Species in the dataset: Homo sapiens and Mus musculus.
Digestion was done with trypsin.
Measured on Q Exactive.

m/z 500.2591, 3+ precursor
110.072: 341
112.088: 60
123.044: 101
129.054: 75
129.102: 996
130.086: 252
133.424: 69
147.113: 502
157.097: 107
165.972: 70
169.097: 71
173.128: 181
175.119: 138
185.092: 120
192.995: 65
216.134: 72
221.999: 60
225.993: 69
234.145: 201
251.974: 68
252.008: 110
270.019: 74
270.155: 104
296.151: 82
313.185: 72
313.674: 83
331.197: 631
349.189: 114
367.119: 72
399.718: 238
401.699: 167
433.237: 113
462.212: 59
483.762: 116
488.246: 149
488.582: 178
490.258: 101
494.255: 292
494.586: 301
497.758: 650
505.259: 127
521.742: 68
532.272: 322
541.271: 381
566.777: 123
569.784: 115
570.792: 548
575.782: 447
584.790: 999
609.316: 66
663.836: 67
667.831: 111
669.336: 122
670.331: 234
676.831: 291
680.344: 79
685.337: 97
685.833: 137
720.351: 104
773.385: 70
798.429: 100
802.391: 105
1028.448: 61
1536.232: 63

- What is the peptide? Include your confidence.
  RRPESAPAESSPSK
Estimated probability: 0.99

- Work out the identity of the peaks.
  imm. R-NH3 = 112.088, y1-H2O = 129.102, y1-NH3 = 130.086, y1 = 147.113, y3-H2O^2 = 157.097, internal-AP = 169.097, internal-SP = 185.092, y2-H2O = 216.134, y2 = 234.145, b4^2 = 270.155, y3-H2O = 313.185, b5^2 = 313.674, y3 = 331.197, b6^2 = 349.189, y8^2 = 401.699, b8^2 = 433.237, prec-H2O^3 = 494.255, prec-NH3^3 = 494.586, b9^2 = 497.758, y5 = 505.259, b10-H2O^2 = 532.272, b10^2 = 541.271, b11-H2O^2 = 575.782, b11^2 = 584.790, b5-NH3 = 609.316, b13-H2O^2 = 667.831, b13^2 = 676.831, b6-NH3 = 680.344, y8 = 802.391

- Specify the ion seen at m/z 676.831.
  The peak at m/z 676.831 belongs to b13^2, i.e. the first 13 residues (RRPESAPAESSPS), charge 2+.

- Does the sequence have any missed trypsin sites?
  Uncut after R1; total 1.